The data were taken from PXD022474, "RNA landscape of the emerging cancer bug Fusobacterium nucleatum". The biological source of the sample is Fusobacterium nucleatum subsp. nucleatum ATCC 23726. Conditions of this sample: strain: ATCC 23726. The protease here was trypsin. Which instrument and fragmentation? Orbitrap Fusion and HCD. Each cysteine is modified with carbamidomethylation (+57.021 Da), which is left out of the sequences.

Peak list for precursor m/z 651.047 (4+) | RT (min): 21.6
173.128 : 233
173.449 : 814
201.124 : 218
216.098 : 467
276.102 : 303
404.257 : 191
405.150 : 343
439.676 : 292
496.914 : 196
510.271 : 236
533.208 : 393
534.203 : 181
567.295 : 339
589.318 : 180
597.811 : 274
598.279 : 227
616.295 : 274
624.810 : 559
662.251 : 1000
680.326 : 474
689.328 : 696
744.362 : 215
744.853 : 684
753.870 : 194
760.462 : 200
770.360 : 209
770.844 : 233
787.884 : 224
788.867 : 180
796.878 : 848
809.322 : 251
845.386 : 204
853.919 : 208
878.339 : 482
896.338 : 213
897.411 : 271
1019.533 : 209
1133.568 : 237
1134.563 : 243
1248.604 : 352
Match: M[Oxidation]QEQEFSLSQEN[Deamidated]NSGDKVEKEK (prob. 0.70); M[Oxidation]QEQEFSLSQENN[Deamidated]SGDKVEKEK (prob. 0.30)
Localization is not certain.
Protein: Uncharacterized protein (HMPREF0397_0003, D5R9W8) | Organism: Fusobacterium nucleatum | Precursor neutral mass: 2600.159 Da
Fragment assignments (first sequence): 662.251: b_5; 796.878: y_14^2; 689.328: y_12^2; 744.853: y_13-NH3^2; 624.810: y_11^2; 878.339: b_7-H2O; 680.326: y_12-H2O^2; 216.098: int(SQ); 533.208: b_4; 1248.604: y_11; 405.150: b_3; 567.295: y_10^2; 276.102: b_2; 616.295: y_11-NH3^2; 809.322: b_6; 1134.563: y_10 M+1; 1133.568: y_10; 510.271: y_9^2; 173.128: int(SL-CO); 598.279: y_16^3; 201.124: int(SL); 744.362: y_13-H2O^2; 896.338: b_7; 1019.533: y_9; 760.462: y_6; 404.257: y_3